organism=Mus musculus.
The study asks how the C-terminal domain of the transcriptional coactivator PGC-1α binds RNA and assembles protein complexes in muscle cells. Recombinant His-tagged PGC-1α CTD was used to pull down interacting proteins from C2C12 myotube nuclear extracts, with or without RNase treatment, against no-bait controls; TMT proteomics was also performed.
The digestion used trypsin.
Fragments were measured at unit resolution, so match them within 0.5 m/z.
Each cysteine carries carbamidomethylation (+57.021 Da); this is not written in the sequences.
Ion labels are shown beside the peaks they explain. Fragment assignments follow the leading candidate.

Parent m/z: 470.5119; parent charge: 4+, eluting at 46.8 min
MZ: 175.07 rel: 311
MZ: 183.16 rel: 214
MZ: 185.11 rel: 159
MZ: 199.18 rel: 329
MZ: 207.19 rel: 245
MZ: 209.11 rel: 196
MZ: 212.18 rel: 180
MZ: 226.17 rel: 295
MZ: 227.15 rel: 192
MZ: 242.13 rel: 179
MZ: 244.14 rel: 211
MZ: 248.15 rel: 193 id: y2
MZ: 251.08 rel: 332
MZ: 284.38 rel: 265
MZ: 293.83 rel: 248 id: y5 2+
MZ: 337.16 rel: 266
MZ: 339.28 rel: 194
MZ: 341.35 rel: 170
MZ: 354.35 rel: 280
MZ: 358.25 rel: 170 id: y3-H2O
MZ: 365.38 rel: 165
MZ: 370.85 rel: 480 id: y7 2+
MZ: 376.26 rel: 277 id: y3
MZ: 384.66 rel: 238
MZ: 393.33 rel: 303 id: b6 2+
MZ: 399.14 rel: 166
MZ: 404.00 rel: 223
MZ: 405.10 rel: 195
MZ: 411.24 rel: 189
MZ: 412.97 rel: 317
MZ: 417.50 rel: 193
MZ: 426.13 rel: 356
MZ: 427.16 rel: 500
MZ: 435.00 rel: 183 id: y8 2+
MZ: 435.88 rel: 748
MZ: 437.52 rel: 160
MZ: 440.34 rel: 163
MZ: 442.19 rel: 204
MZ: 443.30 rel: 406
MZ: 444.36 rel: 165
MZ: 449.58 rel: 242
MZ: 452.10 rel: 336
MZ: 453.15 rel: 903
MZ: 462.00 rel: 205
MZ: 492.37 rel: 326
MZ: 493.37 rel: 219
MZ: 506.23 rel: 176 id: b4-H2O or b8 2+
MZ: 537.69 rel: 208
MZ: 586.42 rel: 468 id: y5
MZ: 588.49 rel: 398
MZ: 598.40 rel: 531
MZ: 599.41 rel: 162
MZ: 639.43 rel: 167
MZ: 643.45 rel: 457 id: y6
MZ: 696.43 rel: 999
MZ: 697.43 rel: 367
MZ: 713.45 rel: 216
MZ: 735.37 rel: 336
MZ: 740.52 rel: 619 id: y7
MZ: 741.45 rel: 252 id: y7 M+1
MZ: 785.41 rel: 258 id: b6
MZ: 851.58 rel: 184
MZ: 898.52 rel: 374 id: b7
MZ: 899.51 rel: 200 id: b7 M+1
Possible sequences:
  YGM[Oxidation]RFNIIQPGPIKTK (almost certain)
Elemental formula: C86H139N23O22S | Error: -0.0 ppm | Species: Mus musculus | Precursor neutral mass: 1878.018 Da | Residues the ladder does not order: Y1-N6, P12-I13, T15-K16